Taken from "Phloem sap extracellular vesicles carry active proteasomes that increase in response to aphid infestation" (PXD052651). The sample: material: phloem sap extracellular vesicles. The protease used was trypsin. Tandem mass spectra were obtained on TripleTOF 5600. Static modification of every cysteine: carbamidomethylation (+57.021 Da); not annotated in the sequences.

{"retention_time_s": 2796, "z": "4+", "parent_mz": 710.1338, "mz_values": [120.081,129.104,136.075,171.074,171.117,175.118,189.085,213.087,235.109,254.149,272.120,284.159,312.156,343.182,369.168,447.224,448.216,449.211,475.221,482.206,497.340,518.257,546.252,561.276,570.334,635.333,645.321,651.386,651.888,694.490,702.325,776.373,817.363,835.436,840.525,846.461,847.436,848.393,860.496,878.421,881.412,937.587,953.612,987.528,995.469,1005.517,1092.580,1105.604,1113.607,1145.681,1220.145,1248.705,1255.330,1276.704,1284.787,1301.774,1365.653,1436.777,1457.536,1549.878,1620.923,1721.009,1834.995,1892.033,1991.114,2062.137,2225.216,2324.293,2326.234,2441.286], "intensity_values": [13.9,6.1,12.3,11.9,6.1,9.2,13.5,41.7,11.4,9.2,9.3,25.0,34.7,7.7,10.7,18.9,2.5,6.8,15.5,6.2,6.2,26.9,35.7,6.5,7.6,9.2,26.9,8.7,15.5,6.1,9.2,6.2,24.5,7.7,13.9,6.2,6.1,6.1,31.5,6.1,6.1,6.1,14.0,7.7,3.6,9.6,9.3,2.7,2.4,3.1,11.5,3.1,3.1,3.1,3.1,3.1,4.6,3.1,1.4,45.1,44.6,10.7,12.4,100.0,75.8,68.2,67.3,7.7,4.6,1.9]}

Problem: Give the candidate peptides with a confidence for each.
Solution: {"TSIPDVYAVGDVATFPLKLYNELRR": "very high"}

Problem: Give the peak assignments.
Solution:
ion	m/z
y1	175.118
y6 3+	284.159
y10	1301.774
y10 2+	651.386
y12	1549.878
y13	1620.923
y14 2+	860.496
y15	1834.995
y16	1892.033
y17	1991.114
y18	2062.137
y19	2225.216
y20	2324.293
y21 2+	1220.145
b2	189.085
b7	776.373
b8	847.436
y17-NH3 2+	987.528
b2-H2O	171.074
int(PD)	213.087
int(YA)	235.109
int(PDV)	312.156
int(PDVYA)	546.252
int(PDVYAV)	645.321
imm F	120.081
imm Y	136.075

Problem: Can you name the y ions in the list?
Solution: y1, y6, y10, y12, y13, y14, y15, y16, y17, y18, y19, y20 and y21.

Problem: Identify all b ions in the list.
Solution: b2, b7 and b8.

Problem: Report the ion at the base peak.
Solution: The ion observed at m/z 1892.033 is y16. It represents the last 16 residues (GDVATFPLKLYNELRR), charge 1+.